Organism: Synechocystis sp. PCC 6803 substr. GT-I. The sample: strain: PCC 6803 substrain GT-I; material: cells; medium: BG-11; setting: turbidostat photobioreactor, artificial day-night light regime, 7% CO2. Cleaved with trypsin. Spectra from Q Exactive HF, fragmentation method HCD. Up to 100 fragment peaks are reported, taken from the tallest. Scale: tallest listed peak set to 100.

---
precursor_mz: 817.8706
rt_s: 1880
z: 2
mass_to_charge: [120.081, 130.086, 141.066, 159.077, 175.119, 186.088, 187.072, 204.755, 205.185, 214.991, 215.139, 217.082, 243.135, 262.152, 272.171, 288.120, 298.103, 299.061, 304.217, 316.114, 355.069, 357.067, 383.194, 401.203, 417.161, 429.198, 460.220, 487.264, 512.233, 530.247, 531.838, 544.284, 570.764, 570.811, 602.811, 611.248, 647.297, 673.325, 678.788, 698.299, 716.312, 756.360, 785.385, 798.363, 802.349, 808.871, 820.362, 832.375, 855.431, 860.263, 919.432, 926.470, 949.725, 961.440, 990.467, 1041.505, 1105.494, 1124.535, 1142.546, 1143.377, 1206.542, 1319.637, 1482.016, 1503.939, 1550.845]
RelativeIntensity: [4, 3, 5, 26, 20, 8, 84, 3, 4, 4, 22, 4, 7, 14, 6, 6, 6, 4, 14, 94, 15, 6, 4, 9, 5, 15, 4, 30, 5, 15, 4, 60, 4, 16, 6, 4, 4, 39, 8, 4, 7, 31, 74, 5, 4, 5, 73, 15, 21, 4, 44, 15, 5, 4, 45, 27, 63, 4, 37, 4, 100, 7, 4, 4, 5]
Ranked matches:
1. GEEITDAVM[Oxidation]EGPQSR (99%)
Formula: C65H107N19O28S; Calculated mass: 1633.7254 Da; Bond coverage: 12 of 14; Order not fixed by the main ion series: G1-E2, P12-Q13
Fragment assignments: 1206.542 y11, 316.114 b3, 187.072 b2, 820.362 y7, 1105.494 y10, 544.284 y5, 990.467 y9, 919.432 y8, 673.325 y6, 1142.546 y11-CH4SO, 756.360 y7-CH4SO, 487.264 y4, 159.077 a2, 215.139 internal IT, 855.431 y8-CH4SO, 175.119 y1, 530.247 b5, 926.470 y9-CH4SO, 429.198 b4, 262.152 y2, 401.203 a4, 1319.637 y12, 716.312 b7, 243.135 internal EI, 288.120 a3, 298.103 b3-H2O, 808.871 precursor-H2O²⁺, 512.233 b5-H2O, 698.299 b7-H2O, 802.349 y7-H2O, 460.220 y8²⁺, 217.082 internal TD